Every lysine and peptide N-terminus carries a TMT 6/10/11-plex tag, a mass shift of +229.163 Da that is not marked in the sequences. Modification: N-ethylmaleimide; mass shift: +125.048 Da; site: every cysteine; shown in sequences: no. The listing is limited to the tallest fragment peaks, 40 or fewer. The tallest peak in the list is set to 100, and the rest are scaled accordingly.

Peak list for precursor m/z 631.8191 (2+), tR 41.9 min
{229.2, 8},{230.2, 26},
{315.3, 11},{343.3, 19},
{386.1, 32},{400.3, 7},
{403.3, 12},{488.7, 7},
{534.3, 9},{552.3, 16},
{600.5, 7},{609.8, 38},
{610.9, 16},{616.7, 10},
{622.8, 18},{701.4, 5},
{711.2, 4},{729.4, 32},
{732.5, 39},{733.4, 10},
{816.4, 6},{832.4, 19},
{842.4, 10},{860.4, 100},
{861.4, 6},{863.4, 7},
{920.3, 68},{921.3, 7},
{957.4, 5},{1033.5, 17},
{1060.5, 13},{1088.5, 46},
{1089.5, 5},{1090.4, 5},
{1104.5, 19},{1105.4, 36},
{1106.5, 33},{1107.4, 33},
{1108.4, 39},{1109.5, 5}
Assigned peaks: 315.3 -> a1 | 343.3 -> b1 | 386.1 -> y3-NH3 | 400.3 -> b2 | 403.3 -> y3 | 534.3 -> y4 | 600.5 -> a3 | 622.8 -> parent-H2O^2 | 701.4 -> a4 | 711.2 -> b4-H2O | 729.4 -> b4 | 832.4 -> a5 | 842.4 -> b5-H2O | 860.4 -> b5 | 861.4 -> b5 13C | 863.4 -> y6 | 920.3 -> y7 | 921.3 -> y7 13C | 957.4 -> b6 | 1060.5 -> a7 | 1088.5 -> b7 | 1089.5 -> b7 13C
Likeliest peptide: LGCTMPMR (confident)
Modified residues: only the fixed ones
Theoretical neutral mass: 1261.6184 Da
Matched intensity: 55%
Cleavages seen: 6 of 7
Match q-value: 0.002

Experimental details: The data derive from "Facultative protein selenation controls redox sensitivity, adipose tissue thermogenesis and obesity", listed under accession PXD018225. Origin (species): Mus musculus. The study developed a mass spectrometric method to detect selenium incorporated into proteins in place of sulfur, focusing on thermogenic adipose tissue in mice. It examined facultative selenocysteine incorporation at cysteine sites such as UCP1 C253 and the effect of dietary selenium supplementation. Peptides were produced with trypsin as the protease. Instrument: LTQ Orbitrap Velos, CID. Fragment tolerance: 0.5 m/z.